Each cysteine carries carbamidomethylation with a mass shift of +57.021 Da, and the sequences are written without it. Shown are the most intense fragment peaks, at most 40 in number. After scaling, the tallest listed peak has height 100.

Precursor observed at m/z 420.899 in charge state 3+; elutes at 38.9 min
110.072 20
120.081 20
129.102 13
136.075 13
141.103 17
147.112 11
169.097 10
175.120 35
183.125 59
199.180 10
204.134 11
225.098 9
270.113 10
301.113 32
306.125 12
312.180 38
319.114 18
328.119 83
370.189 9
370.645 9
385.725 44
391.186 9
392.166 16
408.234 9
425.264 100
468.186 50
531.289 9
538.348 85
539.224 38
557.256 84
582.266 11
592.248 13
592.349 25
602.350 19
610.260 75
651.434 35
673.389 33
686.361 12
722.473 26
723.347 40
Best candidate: HSNEAALILHR
P(correct): 0.99
Next best: none close
Modified residues: none
Elemental formula: C54H89N19O16
Share of listed intensity explained: 51%
Cleavages seen: 8 of 10
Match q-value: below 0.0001
Measured neutral mass: 1259.675 Da
Assigned peaks:
mz,ion
110.072,H immonium
175.120,y(1)
225.098,b(2)
270.113,b(5)(2+)
312.180,y(2)
408.234,y(3)-NH3
425.264,y(3)
468.186,b(4)
538.348,y(4)
539.224,b(5)
582.266,a(6)
592.248,b(6)-H2O
610.260,b(6)
651.434,y(5)
722.473,y(6)
723.347,b(7)

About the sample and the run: The proteins had been digested by trypsin. The spectra come from Orbitrap Fusion Lumos, and fragmentation was by HCD.